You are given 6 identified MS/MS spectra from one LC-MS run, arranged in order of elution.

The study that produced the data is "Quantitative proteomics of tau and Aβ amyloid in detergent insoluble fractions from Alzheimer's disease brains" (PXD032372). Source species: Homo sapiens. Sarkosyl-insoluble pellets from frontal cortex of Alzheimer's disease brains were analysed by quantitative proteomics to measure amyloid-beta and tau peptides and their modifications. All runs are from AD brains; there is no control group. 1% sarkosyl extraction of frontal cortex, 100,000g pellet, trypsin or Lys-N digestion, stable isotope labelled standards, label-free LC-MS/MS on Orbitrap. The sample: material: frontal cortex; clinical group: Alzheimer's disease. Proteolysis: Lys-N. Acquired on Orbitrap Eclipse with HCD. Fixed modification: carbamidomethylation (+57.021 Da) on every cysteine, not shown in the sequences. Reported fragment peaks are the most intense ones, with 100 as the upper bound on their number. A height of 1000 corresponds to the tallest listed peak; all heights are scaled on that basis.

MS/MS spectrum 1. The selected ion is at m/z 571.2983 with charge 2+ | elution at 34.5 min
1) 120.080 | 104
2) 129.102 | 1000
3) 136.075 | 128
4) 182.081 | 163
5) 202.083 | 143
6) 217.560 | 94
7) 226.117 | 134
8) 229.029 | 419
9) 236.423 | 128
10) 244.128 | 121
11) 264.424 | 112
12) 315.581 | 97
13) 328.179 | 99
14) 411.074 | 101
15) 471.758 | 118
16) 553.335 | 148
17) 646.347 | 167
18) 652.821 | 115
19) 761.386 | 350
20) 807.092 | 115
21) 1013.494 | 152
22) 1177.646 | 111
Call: KAFEAVDKAY
Estimated probability: 90%
Modifications: none | Monoisotopic mass: 1140.5815 Da | Order not shown by the fragments: A2-V6, K8-A9
Annotation:
| m/z | ion |
|---|---|
| 182.081 | y1+ |
| 1013.494 | y9+ |
| 646.347 | b6+ |
| 761.386 | b7+ |
| 471.758 | b9-H2O++ |
| 120.080 | immonium F |
| 136.075 | immonium Y |

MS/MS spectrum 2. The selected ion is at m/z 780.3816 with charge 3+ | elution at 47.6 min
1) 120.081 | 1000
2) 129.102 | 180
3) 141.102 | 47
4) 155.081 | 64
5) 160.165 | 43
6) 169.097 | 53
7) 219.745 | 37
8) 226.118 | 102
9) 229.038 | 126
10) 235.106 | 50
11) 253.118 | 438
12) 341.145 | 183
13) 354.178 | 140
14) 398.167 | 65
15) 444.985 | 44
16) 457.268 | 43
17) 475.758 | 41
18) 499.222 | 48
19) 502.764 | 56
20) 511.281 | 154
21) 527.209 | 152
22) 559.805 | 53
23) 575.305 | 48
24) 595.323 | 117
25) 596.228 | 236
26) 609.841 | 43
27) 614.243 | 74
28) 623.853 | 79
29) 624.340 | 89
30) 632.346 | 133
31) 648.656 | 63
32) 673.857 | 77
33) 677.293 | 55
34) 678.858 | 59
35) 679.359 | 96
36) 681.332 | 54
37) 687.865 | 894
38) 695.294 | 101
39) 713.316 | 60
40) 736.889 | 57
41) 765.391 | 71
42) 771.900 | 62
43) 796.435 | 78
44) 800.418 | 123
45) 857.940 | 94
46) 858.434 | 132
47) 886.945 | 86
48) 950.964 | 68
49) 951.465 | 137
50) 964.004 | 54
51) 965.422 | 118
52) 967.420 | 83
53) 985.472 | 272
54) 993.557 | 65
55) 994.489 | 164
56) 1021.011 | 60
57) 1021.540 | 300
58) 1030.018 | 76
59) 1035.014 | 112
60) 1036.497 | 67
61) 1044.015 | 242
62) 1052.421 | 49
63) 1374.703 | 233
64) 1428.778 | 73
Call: KAGARPGGTPGAPAGQPGADGESVFS
Estimated probability: 90%
Modifications: none | Monoisotopic mass: 2338.1302 Da | Order not shown by the fragments: K1-T9, P10-G11, G15-Q16, P17-A19, G21-E22, F25-S26
Annotation:
| m/z | ion |
|---|---|
| 253.118 | y2+ |
| 965.422 | y10+ |
| 796.435 | b9+ |
| 475.758 | b11++ |
| 1021.540 | b12+ |
| 511.281 | b12++ |
| 559.805 | b13++ |
| 595.323 | b14++ |
| 1374.703 | b16+ |
| 687.865 | b16++ |
| 800.418 | b19++ |
| 857.940 | b20++ |
| 950.964 | b22++ |
| 994.489 | b23++ |
| 1044.015 | b24++ |
| 235.106 | y2-H2O+ |
| 120.081 | b3-H2O++ |
| 502.764 | b12-NH3++ |
| 678.858 | b16-H2O++ |
| 679.359 | b16-NH3++ |
| 985.472 | b23-H2O++ |
| 1035.014 | b24-H2O++ |
| 993.557 | a12+ |
| 141.102 | internal-AP-CO |
| 155.081 | internal-PG |
| 169.097 | internal-AP |
| 226.118 | internal-QP |
| 341.145 | internal-PGAD |
| 354.178 | internal-PAGQ |
| 398.167 | internal-PGADG |
| 527.209 | internal-PGADGE |
| 858.434 | b20++ isotope |
| 951.465 | b22++ isotope |

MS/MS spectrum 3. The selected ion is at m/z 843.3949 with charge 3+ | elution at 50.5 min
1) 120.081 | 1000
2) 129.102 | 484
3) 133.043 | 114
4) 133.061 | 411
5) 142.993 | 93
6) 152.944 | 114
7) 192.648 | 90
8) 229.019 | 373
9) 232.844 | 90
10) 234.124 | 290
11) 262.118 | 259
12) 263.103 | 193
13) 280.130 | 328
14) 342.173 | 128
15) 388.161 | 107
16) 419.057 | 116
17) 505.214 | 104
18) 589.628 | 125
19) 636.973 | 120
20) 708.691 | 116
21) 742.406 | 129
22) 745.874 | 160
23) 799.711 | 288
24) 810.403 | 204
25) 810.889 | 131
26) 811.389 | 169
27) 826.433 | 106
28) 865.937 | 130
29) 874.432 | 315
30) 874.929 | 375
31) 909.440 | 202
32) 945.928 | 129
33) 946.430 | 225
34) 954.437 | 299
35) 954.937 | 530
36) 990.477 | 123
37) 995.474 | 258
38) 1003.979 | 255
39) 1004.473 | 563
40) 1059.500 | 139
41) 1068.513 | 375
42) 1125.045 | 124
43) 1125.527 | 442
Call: KLGKADETKDEQFEQCVQNFN
Estimated probability: 90%
Modifications: only the fixed ones | Monoisotopic mass: 2527.1649 Da | Order not shown by the fragments: K1-E7, T8-F13, Q18-N19
Annotation:
| m/z | ion |
|---|---|
| 133.061 | y1+ |
| 280.130 | y2+ |
| 742.406 | b7+ |
| 745.874 | b13++ |
| 810.403 | b14++ |
| 874.432 | b15++ |
| 954.437 | b16++ |
| 1003.979 | b17++ |
| 1125.045 | b19++ |
| 262.118 | y2-H2O+ |
| 263.103 | y2-NH3+ |
| 505.214 | y4-NH3+ |
| 826.433 | b8-NH3+ |
| 945.928 | b16-NH3++ |
| 995.474 | b17-NH3++ |
| 1059.500 | b18-NH3++ |
| 120.081 | immonium F |
| 133.043 | immonium C(cam) |
| 874.929 | b15++ isotope |
| 946.430 | b16-NH3++ isotope |
| 954.937 | b16++ isotope |
| 1004.473 | b17++ isotope |

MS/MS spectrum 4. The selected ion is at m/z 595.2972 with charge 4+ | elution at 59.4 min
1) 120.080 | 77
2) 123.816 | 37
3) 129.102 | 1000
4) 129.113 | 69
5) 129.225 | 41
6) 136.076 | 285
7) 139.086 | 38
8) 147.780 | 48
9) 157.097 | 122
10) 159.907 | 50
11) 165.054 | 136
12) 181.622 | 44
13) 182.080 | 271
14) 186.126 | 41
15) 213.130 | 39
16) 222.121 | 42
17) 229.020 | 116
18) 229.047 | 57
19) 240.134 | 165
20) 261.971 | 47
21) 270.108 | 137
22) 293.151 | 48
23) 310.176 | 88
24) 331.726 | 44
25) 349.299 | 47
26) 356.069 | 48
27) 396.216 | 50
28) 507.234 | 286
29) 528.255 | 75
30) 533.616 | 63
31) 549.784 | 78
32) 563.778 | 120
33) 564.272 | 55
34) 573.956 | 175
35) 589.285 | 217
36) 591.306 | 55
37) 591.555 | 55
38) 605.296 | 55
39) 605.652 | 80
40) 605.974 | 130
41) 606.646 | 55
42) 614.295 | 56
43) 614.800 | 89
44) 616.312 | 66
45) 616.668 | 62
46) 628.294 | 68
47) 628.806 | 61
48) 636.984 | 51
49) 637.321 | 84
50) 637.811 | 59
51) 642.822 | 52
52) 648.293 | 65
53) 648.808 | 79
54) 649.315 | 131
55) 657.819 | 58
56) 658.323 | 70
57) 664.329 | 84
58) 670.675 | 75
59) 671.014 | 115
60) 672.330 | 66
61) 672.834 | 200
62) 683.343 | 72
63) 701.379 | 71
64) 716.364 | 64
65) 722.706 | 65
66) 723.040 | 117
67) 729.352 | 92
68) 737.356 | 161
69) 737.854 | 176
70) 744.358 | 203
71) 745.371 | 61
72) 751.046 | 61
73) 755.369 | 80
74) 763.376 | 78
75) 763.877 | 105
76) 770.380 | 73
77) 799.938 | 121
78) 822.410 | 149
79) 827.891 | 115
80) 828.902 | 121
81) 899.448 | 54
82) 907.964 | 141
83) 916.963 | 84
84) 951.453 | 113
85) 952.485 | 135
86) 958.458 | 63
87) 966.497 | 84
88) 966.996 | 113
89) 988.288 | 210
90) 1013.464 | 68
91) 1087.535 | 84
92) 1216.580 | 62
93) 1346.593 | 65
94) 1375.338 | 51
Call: KRESDGAPGDLTSLENERQIY
Estimated probability: 90%
Modifications: none | Monoisotopic mass: 2377.1510 Da | Order not shown by the fragments: K1-D5, G6-A7, P8-D10, N16-I20
Annotation:
| m/z | ion |
|---|---|
| 182.080 | y1+ |
| 822.410 | y6+ |
| 951.453 | y7+ |
| 683.343 | y11++ |
| 616.312 | b5+ |
| 744.358 | b7+ |
| 1013.464 | b10+ |
| 507.234 | b10++ |
| 563.778 | b11++ |
| 614.295 | b12++ |
| 657.819 | b13++ |
| 605.296 | b12-H2O++ |
| 648.808 | b13-H2O++ |
| 649.315 | b13-NH3++ |
| 770.380 | b15-NH3++ |
| 716.364 | a7+ |
| 270.108 | internal-PGD |
| 528.255 | internal-NERQ |
| 129.113 | immonium R |
| 136.076 | immonium Y |
| 658.323 | b13++ isotope |

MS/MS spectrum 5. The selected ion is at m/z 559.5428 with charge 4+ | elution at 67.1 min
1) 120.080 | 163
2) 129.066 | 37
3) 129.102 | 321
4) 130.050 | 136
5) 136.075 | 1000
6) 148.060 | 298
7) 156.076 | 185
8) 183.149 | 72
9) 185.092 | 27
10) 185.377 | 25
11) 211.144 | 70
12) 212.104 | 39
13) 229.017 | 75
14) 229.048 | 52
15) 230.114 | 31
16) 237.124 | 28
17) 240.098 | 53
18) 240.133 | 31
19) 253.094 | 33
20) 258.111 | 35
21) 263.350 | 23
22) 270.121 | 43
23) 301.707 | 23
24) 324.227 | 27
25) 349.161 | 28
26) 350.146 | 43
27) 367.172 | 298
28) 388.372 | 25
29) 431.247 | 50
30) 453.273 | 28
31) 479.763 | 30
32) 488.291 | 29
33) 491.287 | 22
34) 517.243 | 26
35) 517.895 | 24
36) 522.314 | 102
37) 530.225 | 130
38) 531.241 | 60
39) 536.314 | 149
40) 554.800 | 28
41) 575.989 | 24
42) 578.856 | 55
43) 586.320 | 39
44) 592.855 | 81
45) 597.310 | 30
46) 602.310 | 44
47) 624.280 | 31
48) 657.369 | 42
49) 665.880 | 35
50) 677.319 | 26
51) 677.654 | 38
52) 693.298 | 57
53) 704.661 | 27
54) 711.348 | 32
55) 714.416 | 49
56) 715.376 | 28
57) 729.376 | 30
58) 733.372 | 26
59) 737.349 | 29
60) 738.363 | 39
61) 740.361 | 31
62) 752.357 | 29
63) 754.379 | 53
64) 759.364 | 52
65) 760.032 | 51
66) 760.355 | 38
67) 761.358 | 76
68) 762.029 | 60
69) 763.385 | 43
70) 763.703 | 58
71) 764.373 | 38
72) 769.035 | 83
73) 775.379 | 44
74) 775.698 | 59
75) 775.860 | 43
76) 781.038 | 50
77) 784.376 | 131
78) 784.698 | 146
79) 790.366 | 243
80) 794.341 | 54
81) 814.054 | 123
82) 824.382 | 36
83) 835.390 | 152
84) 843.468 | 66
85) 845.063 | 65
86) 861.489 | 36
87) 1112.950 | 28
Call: KTLGGEKFPLIEQTYYPNH
Estimated probability: 99%
Modifications: none | Monoisotopic mass: 2234.1372 Da | Order not shown by the fragments: K1-E6
Annotation:
| m/z | ion |
|---|---|
| 156.076 | y1+ |
| 270.121 | y2+ |
| 367.172 | y3+ |
| 693.298 | y5+ |
| 794.341 | y6+ |
| 761.358 | y12++ |
| 586.320 | b6+ |
| 714.416 | b7+ |
| 861.489 | b8+ |
| 431.247 | b8++ |
| 479.763 | b9++ |
| 536.314 | b10++ |
| 592.855 | b11++ |
| 657.369 | b12++ |
| 253.094 | y2-NH3+ |
| 349.161 | y3-H2O+ |
| 350.146 | y3-NH3+ |
| 752.357 | y12-H2O++ |
| 843.468 | b8-H2O+ |
| 324.227 | internal-PLI |
| 453.273 | internal-PLIE |
| 120.080 | immonium F |
| 136.075 | immonium Y |

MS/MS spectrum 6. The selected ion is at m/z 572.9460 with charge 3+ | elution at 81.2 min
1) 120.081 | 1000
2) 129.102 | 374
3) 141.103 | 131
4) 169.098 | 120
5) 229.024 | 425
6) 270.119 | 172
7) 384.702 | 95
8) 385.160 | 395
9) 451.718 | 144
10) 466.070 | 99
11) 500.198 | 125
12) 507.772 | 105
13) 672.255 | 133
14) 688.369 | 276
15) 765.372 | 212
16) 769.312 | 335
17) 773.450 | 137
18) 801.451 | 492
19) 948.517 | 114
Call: KLFPDSLFPADSEHN
Estimated probability: 90%
Modifications: none | Monoisotopic mass: 1715.8155 Da | Order not shown by the fragments: K1-S6, A10-E13, H14-N15
Annotation:
| m/z | ion |
|---|---|
| 270.119 | y2+ |
| 672.255 | y6+ |
| 769.312 | y7+ |
| 385.160 | y7++ |
| 688.369 | b6+ |
| 801.451 | b7+ |
| 948.517 | b8+ |
| 773.450 | a7+ |
| 141.103 | internal-PA-CO |
| 169.098 | internal-PA |
| 500.198 | internal-PADSE |
| 120.081 | immonium F |